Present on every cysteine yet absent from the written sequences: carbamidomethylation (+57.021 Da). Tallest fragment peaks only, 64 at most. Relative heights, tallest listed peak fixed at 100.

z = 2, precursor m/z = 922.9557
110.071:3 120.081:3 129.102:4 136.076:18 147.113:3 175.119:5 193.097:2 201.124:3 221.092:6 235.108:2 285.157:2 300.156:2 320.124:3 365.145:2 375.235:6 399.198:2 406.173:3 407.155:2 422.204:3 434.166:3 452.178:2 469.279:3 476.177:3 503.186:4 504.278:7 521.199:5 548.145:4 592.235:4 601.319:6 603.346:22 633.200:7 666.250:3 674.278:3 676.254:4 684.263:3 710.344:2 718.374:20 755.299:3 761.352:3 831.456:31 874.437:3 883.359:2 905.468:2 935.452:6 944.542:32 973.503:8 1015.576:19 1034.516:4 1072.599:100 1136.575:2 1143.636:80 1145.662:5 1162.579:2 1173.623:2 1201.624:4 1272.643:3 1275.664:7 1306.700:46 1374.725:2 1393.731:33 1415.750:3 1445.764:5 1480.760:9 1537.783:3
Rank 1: YGSGSSYAGAIIDVESLR (0.99)
Modified residues: none; Elemental formula: C80H125N21O29; Explained intensity: 78%; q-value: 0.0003; Order not fixed by the main ion series: Y1-G2, S16-L17
What each peak is: imm. Y 136.076, y1 175.119, a2 193.097, SL internal 201.124, b2 221.092, YA internal 235.108, b4 365.145, y3 375.235, b5-H2O 434.166, b5 452.178, y4 504.278, b6-H2O 521.199, y5 603.346, b7-H2O 684.263, y6 718.374, b8-H2O 755.299, y7 831.456, b10-H2O 883.359, y8 944.542, y9 1015.576, y10 1072.599, y11 1143.636, y12 1306.700, y13 1393.731, y14 1480.760, y15 1537.783

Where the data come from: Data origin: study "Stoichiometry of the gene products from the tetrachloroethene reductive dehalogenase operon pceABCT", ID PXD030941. Proteolytic enzyme: trypsin. The instrument used was Orbitrap Exploris 480.